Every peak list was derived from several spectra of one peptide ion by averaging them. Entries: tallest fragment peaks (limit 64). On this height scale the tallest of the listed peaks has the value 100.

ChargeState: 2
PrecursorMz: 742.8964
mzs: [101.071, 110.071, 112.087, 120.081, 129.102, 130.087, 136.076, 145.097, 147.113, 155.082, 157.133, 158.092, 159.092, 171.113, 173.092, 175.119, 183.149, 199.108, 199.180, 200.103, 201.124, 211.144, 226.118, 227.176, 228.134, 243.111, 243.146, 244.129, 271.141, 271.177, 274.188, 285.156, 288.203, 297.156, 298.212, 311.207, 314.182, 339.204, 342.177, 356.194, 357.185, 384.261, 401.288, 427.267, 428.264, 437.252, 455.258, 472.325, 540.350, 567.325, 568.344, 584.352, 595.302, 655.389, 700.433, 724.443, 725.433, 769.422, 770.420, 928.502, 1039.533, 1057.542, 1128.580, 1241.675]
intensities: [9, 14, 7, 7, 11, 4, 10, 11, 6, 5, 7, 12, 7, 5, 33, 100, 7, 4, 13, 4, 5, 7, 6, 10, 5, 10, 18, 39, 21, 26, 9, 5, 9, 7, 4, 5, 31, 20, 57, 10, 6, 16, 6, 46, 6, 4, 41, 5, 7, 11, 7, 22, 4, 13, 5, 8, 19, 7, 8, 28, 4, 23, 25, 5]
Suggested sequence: TAALAEWSAPIQAR
Posterior probability: 0.99
Modified residues: none | Formula: C66H105N19O20 | Monoisotopic mass: 1483.7783 Da | Intensity explained: 45% | Bonds covered: 8 of 13 | Species: Escherichia coli
Annotated peaks: 175.12 = y1, 244.13 = b3, 173.09 = b2, 928.50 = y8, 1128.58 = y10, 1057.54 = y9, 584.35 = y5, 339.20 = b4-H2O, 655.39 = y6, 158.09 = y1-NH3, 567.33 = y5-NH3, 145.10 = a2, 101.07 = Q immonium, 183.15 = int(PI-CO), 211.14 = int(PI), 112.09 = R-NH3 immonium, 159.09 = W immonium, 226.12 = b3-H2O, 357.19 = y3-NH3, 1241.68 = y11, 155.08 = b2-H2O, 1039.53 = y9-H2O, 200.10 = int(QA)

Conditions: The material is from Escherichia coli. Ions fragmented via HCD.